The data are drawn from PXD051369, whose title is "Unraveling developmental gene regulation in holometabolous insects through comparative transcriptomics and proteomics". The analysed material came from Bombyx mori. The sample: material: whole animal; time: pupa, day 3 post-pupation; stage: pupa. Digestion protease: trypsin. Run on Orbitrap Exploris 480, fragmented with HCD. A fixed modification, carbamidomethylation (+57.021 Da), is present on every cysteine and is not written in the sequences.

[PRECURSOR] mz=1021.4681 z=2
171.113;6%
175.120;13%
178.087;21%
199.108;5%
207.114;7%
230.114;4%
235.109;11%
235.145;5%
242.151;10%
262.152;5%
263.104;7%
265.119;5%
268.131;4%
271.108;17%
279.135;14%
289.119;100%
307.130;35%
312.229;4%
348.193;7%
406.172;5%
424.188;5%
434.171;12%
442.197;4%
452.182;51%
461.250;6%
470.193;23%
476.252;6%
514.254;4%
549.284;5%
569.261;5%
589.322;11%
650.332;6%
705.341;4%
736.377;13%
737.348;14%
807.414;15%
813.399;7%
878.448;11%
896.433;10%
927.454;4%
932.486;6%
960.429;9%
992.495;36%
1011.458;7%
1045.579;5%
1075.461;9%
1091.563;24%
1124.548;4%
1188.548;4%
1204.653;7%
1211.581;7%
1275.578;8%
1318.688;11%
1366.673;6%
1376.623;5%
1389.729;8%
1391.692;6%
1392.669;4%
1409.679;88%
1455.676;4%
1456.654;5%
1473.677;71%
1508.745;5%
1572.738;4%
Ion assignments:
m/z 289.119: b2-H2O
m/z 1409.679: y12-CH4SO
m/z 1473.677: y12
m/z 452.182: b3-H2O
m/z 307.130: b2
m/z 470.193: b3
m/z 178.087: a1
m/z 279.135: a2
m/z 737.348: y12²⁺
m/z 175.120: y1
m/z 896.433: y7-CH4SO
m/z 960.429: y7
m/z 1075.461: y8
m/z 1275.578: y10
m/z 813.399: y6
m/z 1211.581: y10-CH4SO
m/z 1011.458: y8-CH4SO
m/z 650.332: y5
m/z 171.113: int(PT-CO)
m/z 549.284: y4
m/z 1508.745: y13-CH4SO
m/z 199.108: int(PT)
m/z 265.119: int(TY)
m/z 1376.623: y11
m/z 1456.654: y12-NH3
m/z 569.261: b4
m/z 705.341: y12-CH4SO²⁺
m/z 1188.548: y9
m/z 442.197: a3
m/z 1455.676: y12-H2O
m/z 1124.548: y9-CH4SO
m/z 1572.738: y13
m/z 514.254: int(PTSLD)
ID: (ac)-YTYVPTSLDM(ox)YTTCLR
Conf.: probable, 85%
Lower-ranked matches: other, outside chance, 15%
Chemical formula: C90H136N20O30S2
Error: +2.1 ppm
Intensity explained: 67%
Cleavages seen: 12 of 15
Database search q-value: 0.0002
Measured neutral mass: 2040.922 Da
Order not shown by the fragments: Y1-T2, T13-L15